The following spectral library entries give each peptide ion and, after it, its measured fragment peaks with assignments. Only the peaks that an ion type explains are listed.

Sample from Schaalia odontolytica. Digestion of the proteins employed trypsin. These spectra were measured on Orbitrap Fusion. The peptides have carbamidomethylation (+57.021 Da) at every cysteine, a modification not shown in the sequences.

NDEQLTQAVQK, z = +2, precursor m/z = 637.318
ion at 258.143, 271 <y2-NH3>
ion at 445.277, 93 <y4>
ion at 458.260, 92 <y8 2+>
ion at 573.333, 83 <y5>
ion at 674.383, 999 <y6>
ion at 787.467, 768 <y7>
ion at 898.498, 149 <y8-NH3>
ion at 915.530, 93 <y8>
Chance of being right: 90%